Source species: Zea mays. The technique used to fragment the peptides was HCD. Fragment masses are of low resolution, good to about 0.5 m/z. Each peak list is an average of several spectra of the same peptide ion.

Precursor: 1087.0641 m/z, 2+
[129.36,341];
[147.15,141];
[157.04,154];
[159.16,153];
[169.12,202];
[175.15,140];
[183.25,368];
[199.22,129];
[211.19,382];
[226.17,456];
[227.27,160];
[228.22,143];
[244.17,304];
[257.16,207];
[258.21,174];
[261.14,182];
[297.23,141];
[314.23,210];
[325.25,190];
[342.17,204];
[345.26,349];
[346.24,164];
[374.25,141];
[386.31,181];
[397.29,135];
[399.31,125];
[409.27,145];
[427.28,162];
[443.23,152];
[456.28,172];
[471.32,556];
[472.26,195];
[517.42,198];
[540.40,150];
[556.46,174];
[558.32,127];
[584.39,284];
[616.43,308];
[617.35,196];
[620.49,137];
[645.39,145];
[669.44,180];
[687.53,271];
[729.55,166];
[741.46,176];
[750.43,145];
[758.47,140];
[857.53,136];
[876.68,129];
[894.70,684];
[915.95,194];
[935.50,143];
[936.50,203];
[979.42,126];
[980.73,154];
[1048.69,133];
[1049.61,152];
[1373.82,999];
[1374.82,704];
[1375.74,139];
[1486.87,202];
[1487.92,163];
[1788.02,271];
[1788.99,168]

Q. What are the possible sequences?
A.
1. SEPLMELPNTNAFIVLEQK - secure

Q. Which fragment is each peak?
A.
| m/z | ion |
|---|---|
| 147.15 | y1 |
| 199.22 | b2-H2O |
| 257.16 | y2-H2O |
| 297.23 | b3-NH3 |
| 314.23 | b3 |
| 386.31 | y3-H2O |
| 399.31 | a4 |
| 409.27 | b4-H2O |
| 427.28 | b4 |
| 517.42 | y4 |
| 540.40 | b5-H2O |
| 558.32 | b5 |
| 616.43 | y5 |
| 669.44 | b6-H2O |
| 687.53 | y12^2+ or b6 |
| 729.55 | y6 |
| 876.68 | y7 |
| 1373.82 | y12 |
| 1374.82 | y12 iso1 |
| 1486.87 | y13 |
| 1487.92 | y13 iso1 |